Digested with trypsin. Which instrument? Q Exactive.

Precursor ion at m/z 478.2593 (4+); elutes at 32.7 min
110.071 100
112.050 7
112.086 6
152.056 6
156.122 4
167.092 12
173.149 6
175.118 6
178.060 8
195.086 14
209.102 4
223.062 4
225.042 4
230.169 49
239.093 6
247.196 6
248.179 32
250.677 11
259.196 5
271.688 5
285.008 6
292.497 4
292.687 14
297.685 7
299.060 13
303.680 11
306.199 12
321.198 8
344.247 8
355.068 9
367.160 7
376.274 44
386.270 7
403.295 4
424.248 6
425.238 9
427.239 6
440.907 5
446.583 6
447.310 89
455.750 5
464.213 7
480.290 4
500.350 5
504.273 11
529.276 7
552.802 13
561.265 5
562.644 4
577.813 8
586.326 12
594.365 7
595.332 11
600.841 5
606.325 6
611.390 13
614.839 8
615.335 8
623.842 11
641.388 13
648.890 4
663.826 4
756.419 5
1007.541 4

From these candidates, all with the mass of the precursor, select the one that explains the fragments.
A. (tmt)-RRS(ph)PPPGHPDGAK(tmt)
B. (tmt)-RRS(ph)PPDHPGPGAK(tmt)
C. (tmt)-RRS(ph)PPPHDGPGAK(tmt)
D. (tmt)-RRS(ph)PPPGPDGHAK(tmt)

(tmt)-RRS(ph)PPPGPDGHAK(tmt), labeled D. b and y ions matched to peaks: 10 for A, 7 for B, 8 for C and 15 for D.

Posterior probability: 99%
Identified fragments: 110.071 [H immonium]; 447.310 [y2]; 230.169 [tag ion]; 376.274 [y1]; 195.086 [GH internal]; 292.687 [y3 2+]; 611.390 [b3-H3PO4]; 552.802 [y9 2+]; 641.388 [y4]; 586.326 [b9-H3PO4 2+]; 167.092 [GH-CO internal]; 306.199 [b3-H3PO4 2+]; 504.273 [y8 2+]; 615.335 [b10-H3PO4 2+ 13C]; 614.839 [b10-H3PO4 2+]; 321.198 [y4 2+]; 386.270 [b1]; 529.276 [b7 2+]; 367.160 [PGPD internal]; 464.213 [PPGPD internal]; 112.086 [R-NH3 immonium]; 427.239 [y6 2+]; 271.688 [b2 2+]; 455.750 [y7 2+]; 756.419 [y5]; 561.265 [PPPGPD internal]; 663.826 [b10 2+]; 1007.541 [y8]; 209.102 [HA internal]; 480.290 [b7-H3PO4 2+]